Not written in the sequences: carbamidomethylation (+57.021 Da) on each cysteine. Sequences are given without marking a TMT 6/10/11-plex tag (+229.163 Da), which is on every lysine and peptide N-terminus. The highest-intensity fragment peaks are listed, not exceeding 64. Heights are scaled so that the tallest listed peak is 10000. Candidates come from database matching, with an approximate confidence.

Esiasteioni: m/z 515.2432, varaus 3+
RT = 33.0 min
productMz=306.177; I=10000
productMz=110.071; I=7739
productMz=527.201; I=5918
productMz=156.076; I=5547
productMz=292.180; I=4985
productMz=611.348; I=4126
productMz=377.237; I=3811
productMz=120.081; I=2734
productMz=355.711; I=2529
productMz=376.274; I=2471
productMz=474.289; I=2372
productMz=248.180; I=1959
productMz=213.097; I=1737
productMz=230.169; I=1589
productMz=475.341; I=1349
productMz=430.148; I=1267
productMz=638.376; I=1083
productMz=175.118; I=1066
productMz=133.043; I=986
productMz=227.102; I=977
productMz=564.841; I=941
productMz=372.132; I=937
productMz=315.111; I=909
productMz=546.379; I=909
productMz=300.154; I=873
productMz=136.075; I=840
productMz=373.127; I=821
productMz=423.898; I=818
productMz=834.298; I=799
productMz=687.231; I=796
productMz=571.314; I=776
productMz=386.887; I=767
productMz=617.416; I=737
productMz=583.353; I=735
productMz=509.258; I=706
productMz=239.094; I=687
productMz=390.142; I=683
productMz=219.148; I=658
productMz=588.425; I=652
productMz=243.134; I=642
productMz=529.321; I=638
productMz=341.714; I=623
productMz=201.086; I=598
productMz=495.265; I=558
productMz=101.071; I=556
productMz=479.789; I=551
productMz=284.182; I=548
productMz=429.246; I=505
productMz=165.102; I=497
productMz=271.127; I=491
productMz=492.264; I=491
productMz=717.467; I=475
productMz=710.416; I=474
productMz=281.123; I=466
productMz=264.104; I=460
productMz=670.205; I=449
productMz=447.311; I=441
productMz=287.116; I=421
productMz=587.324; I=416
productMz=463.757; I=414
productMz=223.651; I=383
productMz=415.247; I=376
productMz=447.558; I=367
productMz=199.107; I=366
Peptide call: FPHVFCPGCGH
Confidence in the match: 0.99
Modifications: only the fixed ones | Mass error: +0.9 ppm | Share of listed intensity explained: 63% | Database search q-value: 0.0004 | Measured neutral mass: 1542.708 Da | Termini: one end was not made by the enzyme | Residues whose order the peaks leave open: none
Peak identities: 156.08 is y1, 213.10 is y2, 373.13 is y3, 430.15 is y4, 527.20 is y5, 264.10 is y5(2+), 687.23 is y6, 834.30 is y7, 377.24 is b1, 474.29 is b2, 611.35 is b3, 306.18 is b3(2+), 710.42 is b4, 355.71 is b4(2+), 429.25 is b5(2+), 509.26 is b6(2+), 583.35 is a3, 315.11 is internal CPG, 372.13 is internal PGCG, 110.07 is imm(H), 120.08 is imm(F), 133.04 is imm(C(cam)), 230.17 is tag ion

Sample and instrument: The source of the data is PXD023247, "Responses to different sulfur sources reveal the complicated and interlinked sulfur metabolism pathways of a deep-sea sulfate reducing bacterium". The sample was taken from Oceanidesulfovibrio marinus. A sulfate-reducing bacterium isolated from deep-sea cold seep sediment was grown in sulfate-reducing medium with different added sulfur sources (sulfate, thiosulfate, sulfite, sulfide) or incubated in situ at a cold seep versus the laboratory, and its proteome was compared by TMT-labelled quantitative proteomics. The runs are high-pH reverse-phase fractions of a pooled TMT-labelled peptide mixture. Conditions of this sample: run type: fraction series; strain: CS1; material: cells. The digest was prepared with trypsin. Recorded with HCD fragmentation (instrument: Q Exactive Plus).